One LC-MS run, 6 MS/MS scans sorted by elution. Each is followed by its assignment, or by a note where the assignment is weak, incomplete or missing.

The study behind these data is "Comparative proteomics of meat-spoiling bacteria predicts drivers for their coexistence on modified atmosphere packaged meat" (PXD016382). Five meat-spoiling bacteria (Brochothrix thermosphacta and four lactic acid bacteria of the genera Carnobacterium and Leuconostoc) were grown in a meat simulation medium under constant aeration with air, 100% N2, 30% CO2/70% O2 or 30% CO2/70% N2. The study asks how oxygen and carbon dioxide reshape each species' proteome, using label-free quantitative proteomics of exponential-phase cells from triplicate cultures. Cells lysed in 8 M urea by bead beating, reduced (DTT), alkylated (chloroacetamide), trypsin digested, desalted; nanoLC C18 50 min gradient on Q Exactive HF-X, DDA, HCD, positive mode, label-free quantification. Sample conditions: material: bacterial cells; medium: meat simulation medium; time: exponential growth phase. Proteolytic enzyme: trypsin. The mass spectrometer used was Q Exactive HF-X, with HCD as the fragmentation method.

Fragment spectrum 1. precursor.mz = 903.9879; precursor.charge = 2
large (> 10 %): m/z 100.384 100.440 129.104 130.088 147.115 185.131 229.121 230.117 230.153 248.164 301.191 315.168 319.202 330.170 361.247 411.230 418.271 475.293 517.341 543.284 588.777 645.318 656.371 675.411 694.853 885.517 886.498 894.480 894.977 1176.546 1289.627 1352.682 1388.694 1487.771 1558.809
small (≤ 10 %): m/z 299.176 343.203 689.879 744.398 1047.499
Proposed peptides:
1) ALNEYANRDEIVVATK at M+1 (prob. 99%)
Observed mass: 1805.961 Da (M+1 peak)
Peak assignments: 248.164 -> y2+, 319.202 -> y3+, 418.271 -> y4+, 1388.694 -> b12+, 147.115 -> y1+, 894.977 -> precursor-NH3++, 1289.627 -> b11+, 645.318 -> b11++, 129.104 -> y1-H2O+, 1487.771 -> b13+, 588.777 -> b10++, 694.853 -> b12++, 1558.809 -> b14+, 894.480 -> precursor-H2O++, 1176.546 -> b10+, 130.088 -> y1-NH3+, 230.153 -> y2-H2O+, 517.341 -> y5+, 185.131 -> b2+, 301.191 -> y3-H2O+, 299.176 -> b3+, 1047.499 -> b9+, 689.879 -> y12++

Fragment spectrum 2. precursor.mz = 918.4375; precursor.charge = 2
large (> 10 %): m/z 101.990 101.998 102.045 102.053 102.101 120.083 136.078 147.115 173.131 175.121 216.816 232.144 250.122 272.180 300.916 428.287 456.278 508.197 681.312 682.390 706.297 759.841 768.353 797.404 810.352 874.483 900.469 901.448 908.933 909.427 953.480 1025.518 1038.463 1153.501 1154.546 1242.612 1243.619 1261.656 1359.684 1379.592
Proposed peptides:
1) WIRPEDLDENMSSSR at M+1 (prob. 99%)
Observed mass: 1834.860 Da (M+1 peak)
Peak assignments: 797.404 -> b6+, 810.352 -> y7+, 1038.463 -> y9+, 909.427 -> precursor-NH3++, 1025.518 -> b8+, 456.278 -> b3+, 1379.592 -> y12+, 175.121 -> y1+, 908.933 -> precursor-H2O++, 272.180 -> a2+, 681.312 -> y6+, 1153.501 -> y10+, 768.353 -> y13++, 759.841 -> y13-NH3++, 428.287 -> a3+

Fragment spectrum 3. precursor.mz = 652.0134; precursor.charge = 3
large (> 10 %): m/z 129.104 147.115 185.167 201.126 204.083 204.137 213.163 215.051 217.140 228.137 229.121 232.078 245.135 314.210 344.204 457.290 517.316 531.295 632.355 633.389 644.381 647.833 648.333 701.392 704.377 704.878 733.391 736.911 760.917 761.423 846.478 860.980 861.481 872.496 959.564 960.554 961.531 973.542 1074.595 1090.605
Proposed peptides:
1) AC[Carbamidomethyl]SLLIGSHDFIGFSSLK at M+2 (prob. 90%)
Observed mass: 1953.018 Da (M+2 peak)
Peak assignments: 129.104 -> y1-H2O+, 861.481 -> y16++ M+1, 232.078 -> b2+, 704.878 -> y13++ M+1, 704.377 -> y13++, 761.423 -> y14++ M+1, 147.115 -> y1+, 648.333 -> y12++ M+1, 647.833 -> y12++, 860.980 -> y16++, 204.083 -> a2+, 760.917 -> y14++

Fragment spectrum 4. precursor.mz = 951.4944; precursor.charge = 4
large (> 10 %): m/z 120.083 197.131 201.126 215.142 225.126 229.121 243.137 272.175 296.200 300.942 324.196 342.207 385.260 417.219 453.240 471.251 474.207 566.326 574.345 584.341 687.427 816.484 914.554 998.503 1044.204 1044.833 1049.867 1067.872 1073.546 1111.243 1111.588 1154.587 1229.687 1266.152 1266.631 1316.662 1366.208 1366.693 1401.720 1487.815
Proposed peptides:
1) ELVEIAPTFAVTGNHDLN[Deamidated]SGHLQEWENILTAAGVR (prob. 45%)
2) ELVEIAPTFAVTGNHDLNSGHLQEWENILTAAGVR at M+1 (prob. 20%)
3) ELVEIAPTFAVTGNHDLNSGHLQ[Deamidated]EWENILTAAGVR (prob. 15%)
4) ELVEIAPTFAVTGN[Deamidated]HDLNSGHLQEWENILTAAGVR (prob. 10%)
Either deamidation, or the instrument picked a heavier isotope.
Observed mass: 3801.948 Da
Peak assignments for the first candidate: 243.137 -> b2+, 215.142 -> a2+, 229.121 -> int. VE, 342.207 -> b3+, 453.240 -> b4-H2O+, 471.251 -> b4+, 324.196 -> b3-H2O+, 1154.587 -> y32+++, 998.503 -> y18++, 1266.631 -> y23++, 687.427 -> y7+, 225.126 -> b2-H2O+, 120.083 -> immonium F, 417.219 -> int. APTF, 1366.693 -> y25++, 1229.687 -> y11+, 566.326 -> b5-H2O+, 201.126 -> int. VT, 914.554 -> y9+, 584.341 -> b5+

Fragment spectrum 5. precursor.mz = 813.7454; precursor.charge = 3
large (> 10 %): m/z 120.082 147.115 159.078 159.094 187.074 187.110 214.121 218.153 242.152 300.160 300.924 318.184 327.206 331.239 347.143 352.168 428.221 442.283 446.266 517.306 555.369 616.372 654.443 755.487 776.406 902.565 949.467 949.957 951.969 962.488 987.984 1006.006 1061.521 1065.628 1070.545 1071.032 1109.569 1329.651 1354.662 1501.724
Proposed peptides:
1) DAIQLASTHFSSAFWC[Carbamidomethyl]VADLAK at M+1 (prob. 98%)
Observed mass: 2438.214 Da (M+1 peak)
Peak assignments: 120.082 -> immonium F, 776.406 -> y7+, 300.160 -> b3+, 1061.521 -> y19-NH3++, 187.074 -> b2+, 962.488 -> y8+, 242.152 -> int. IQ, 159.094 -> immonium W, 1006.006 -> y18++, 616.372 -> y6+, 517.306 -> y5+, 949.467 -> y17++, 218.153 -> y2+, 428.221 -> b4+, 159.078 -> a2+, 446.266 -> y4+, 147.115 -> y1+, 331.239 -> y3+, 1354.662 -> y12+, 1109.569 -> y9+, 987.984 -> b18-H2O++, 1501.724 -> y13+, 1329.651 -> b13+

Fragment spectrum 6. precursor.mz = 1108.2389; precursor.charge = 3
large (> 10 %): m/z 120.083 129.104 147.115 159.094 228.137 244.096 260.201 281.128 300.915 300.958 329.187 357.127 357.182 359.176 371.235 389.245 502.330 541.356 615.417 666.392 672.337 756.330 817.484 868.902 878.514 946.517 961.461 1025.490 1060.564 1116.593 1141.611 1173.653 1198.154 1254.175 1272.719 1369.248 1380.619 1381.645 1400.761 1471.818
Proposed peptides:
1) LNWSEEEKSNYINELAQVINESDLIELK at M+2 (prob. 85%)
2) LNWSEEEKSNYIN[Deamidated]ELAQVINESDLIELK at M+1 (prob. 15%)
Either deamidation, or the instrument picked a heavier isotope.
Observed mass: 3321.695 Da (M+2 peak)
Peak assignments for the first candidate: 1173.653 -> y10+, 1060.564 -> y9+, 868.902 -> b14++, 228.137 -> b2+, 357.182 -> int. INE, 389.245 -> y3+, 1272.719 -> y11+, 244.096 -> int. NE, 260.201 -> y2+, 371.235 -> y3-H2O+, 1400.761 -> y12+, 817.484 -> y7+, 159.094 -> immonium W, 129.104 -> y1-H2O+, 1471.818 -> y13+, 946.517 -> y8+, 502.330 -> y4+, 1380.619 -> b11+, 147.115 -> y1+, 615.417 -> y5+